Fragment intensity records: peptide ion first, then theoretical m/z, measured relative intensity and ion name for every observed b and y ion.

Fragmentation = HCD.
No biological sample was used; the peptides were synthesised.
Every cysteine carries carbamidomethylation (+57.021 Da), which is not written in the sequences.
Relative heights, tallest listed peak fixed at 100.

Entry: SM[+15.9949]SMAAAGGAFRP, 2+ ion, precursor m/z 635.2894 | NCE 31
116.071 [8] = y(1)
235.075 [50] = b(2)
272.172 [6] = y(2)
322.107 [39] = b(3)
419.240 [7] = y(3)
524.184 [6] = b(5)
547.299 [14] = y(5)
604.320 [67] = y(6)
675.357 [67] = y(7)
746.394 [84] = y(8)
817.432 [100] = y(9)
948.472 [24] = y(10)
1035.504 [88] = y(11)

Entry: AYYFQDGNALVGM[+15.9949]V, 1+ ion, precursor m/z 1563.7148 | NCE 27
235.108 [10] = b(2)
398.171 [16] = b(3)
421.212 [9] = y(4)
534.296 [11] = y(5)
673.298 [14] = b(5)
788.325 [13] = b(6)
959.389 [15] = b(8)
1030.427 [100] = b(9)
1143.510 [31] = b(10)
1166.551 [9] = y(11)
1242.579 [12] = b(11)

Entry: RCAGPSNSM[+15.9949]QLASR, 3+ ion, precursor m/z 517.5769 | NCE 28
175.119 [9] = y(1)
223.102 [2] = b(4)^2+
223.640 [2] = y(4)^2+
262.151 [25] = y(2)
271.629 [6] = b(5)^2+
287.669 [4] = y(5)^2+
315.145 [3] = b(6)^2+
317.139 [5] = b(2)
333.188 [81] = y(3)
361.187 [19] = y(6)^2+
372.166 [8] = b(7)^2+
388.176 [16] = b(3)
404.703 [23] = y(7)^2+
415.682 [29] = b(8)^2+
445.198 [66] = b(4)
446.272 [76] = y(4)
461.724 [5] = y(8)^2+
489.200 [15] = b(9)^2+
553.229 [16] = b(10)^2+
574.331 [100] = y(5)
582.277 [3] = y(11)^2+
609.771 [8] = b(11)^2+
629.282 [42] = b(6)
721.366 [37] = y(6)
743.325 [60] = b(7)
808.398 [32] = y(7)
830.357 [18] = b(8)
922.441 [8] = y(8)
977.393 [10] = b(9)
1009.473 [5] = y(9)

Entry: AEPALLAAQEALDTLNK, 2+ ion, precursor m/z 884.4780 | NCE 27
147.113 [4] = y(1)
201.087 [8] = b(2)
261.156 [12] = y(2)
298.140 [7] = b(3)
369.177 [15] = b(4)
374.240 [6] = y(3)
475.287 [17] = y(4)
482.261 [32] = b(5)
590.314 [17] = y(5)
595.345 [30] = b(6)
666.382 [21] = b(7)
700.393 [3] = y(13)^2+
703.398 [12] = y(6)
737.419 [11] = b(8)
774.436 [19] = y(7)
784.438 [84] = y(15)^2+
865.478 [8] = b(9)
903.478 [23] = y(8)
994.520 [5] = b(10)
1031.537 [29] = y(9)
1065.557 [4] = b(11)
1102.574 [71] = y(10)
1173.611 [100] = y(11)
1178.642 [3] = b(12)
1286.695 [61] = y(12)
1293.668 [2] = b(13)
1399.779 [21] = y(13)
1470.816 [6] = y(14)
1567.869 [11] = y(15)

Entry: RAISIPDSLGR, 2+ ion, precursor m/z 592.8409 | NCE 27
175.119 [15] = y(1)
345.224 [3] = y(3)
428.262 [3] = b(4)
432.257 [100] = y(4)
541.346 [17] = b(5)
547.283 [3] = y(5)
753.425 [88] = b(7)
840.457 [7] = b(8)
844.452 [5] = y(8)
953.541 [5] = b(9)
957.536 [4] = y(9)
1010.563 [8] = b(10)
1028.573 [14] = y(10)

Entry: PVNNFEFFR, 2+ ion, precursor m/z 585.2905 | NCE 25
175.119 [5] = y(1)
197.128 [34] = b(2)
311.171 [12] = b(3)
322.187 [5] = y(2)
425.214 [5] = b(4)
469.256 [10] = y(3)
487.230 [1] = y(7)^2+
536.764 [3] = y(8)^2+
572.283 [4] = b(5)
598.298 [18] = y(4)
701.325 [3] = b(6)
745.367 [16] = y(5)
848.394 [1] = b(7)
859.410 [17] = y(6)
973.453 [100] = y(7)
995.462 [1] = b(8)
1072.521 [19] = y(8)

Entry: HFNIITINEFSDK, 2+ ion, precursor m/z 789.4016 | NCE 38
147.113 [20] = y(1)
262.140 [15] = y(2)
285.135 [100] = b(2)
349.172 [39] = y(3)
363.700 [1] = b(6)^2+
399.178 [32] = b(3)
496.240 [34] = y(4)
512.262 [34] = b(4)
541.785 [1] = b(9)^2+
625.283 [10] = y(5)
625.346 [9] = b(5)
726.393 [10] = b(6)
739.326 [31] = y(6)
839.477 [4] = b(7)
852.410 [12] = y(7)
953.457 [29] = y(8)
1066.542 [16] = y(9)
1082.563 [5] = b(9)
1179.626 [5] = y(10)
1293.668 [9] = y(11)
1440.737 [4] = y(12)

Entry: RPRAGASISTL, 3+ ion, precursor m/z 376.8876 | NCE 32
132.102 [100] = y(1)
233.150 [20] = y(2)
254.161 [10] = b(2)
305.183 [6] = b(6)^2+
320.182 [4] = y(3)
348.699 [97] = b(7)^2+
405.241 [28] = b(8)^2+
448.757 [55] = b(9)^2+
499.281 [11] = b(10)^2+
520.298 [6] = y(5)

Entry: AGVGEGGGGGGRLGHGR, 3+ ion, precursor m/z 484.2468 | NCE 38
129.066 [4] = b(2)
175.119 [9] = y(1)
228.134 [3] = b(3)
232.140 [6] = y(2)
285.156 [2] = b(4)
369.199 [3] = y(3)
376.717 [1] = y(7)^2+
405.228 [2] = y(8)^2+
426.221 [10] = y(4)
433.739 [3] = y(9)^2+
462.250 [6] = y(10)^2+
490.760 [10] = y(11)^2+
519.271 [72] = y(12)^2+
539.305 [8] = y(5)
583.792 [19] = y(13)^2+
612.303 [100] = y(14)^2+
661.837 [4] = y(15)^2+
690.348 [5] = y(16)^2+